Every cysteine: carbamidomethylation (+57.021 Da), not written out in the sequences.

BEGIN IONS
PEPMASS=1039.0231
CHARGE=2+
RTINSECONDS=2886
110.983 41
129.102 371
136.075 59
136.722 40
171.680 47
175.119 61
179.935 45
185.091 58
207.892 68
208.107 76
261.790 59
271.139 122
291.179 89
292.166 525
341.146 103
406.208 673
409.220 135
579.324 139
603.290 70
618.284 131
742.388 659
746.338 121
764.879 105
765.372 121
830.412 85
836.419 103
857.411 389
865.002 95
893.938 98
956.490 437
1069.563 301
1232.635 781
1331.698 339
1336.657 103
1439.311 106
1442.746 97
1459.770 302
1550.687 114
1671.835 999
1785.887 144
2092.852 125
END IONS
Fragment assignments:
immonium Y	136.075
y_1	175.119
b_2	292.166
PDQ internal	341.146
b_3	406.208
y_3	409.220
y_5	579.324
b_5	618.284
y_6	742.388
b_6	746.338
y_14^2+	836.419
y_7	857.411
y_8	956.490
y_9	1069.563
y_10	1232.635
y_11	1331.698
y_12-NH3	1442.746
y_12	1459.770
y_14	1671.835
y_15	1785.887
Rank 1: YKNPDQVYLVDYGLAYR (confidence 99%)
Modifications: none
Intensity explained: 76%
Backbone bonds with an ion: 12 of 16
Protein match: Serine/threonine-protein kinase VRK1 (VRK1, Q99986)

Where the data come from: organism=Homo sapiens. Fragmentation type: HCD.